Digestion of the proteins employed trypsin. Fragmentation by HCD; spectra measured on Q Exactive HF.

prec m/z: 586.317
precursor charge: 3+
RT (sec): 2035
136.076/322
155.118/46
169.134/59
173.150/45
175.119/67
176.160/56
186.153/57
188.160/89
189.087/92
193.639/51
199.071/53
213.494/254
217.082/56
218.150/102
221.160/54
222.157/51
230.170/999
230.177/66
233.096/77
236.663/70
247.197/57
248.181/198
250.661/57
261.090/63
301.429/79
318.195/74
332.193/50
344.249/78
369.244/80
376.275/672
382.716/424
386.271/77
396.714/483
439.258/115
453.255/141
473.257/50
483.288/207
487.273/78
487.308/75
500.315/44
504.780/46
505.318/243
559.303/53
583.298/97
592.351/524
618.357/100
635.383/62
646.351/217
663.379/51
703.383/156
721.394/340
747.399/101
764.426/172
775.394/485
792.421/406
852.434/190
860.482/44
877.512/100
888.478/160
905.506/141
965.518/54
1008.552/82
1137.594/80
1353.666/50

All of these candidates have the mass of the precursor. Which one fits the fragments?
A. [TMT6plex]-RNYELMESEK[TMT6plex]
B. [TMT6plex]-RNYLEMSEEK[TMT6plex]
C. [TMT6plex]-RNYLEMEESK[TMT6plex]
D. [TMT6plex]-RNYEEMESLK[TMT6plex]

Pick A, [TMT6plex]-RNYELMESEK[TMT6plex]. b and y ions matched: 17 for A, 12 for B, 13 for C and 10 for D.

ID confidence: 99%
Peaks accounted for:
tag ion	230.17
y1	376.28
y3	592.35
b4-NH3	775.39
b4++	396.71
b4	792.42
y4	721.39
imm(Y)	136.08
y2	505.32
b3-NH3	646.35
b2-NH3	483.29
y5	852.43
a4	764.43
b5-NH3	888.48
y4-H2O	703.38
b5++	453.26
b5	905.51
a5	877.51
b7++	583.30
internal ES-CO	189.09
internal ME-CO	233.10
b1	386.27
y2-H2O	487.31
internal ME	261.09
a3	635.38
b2++	250.66
internal ES	217.08
y6	965.52
internal ES-H2O	199.07
b1++	193.64
b3	663.38
y9-H2O	1353.67
b3++	332.19
b2	500.32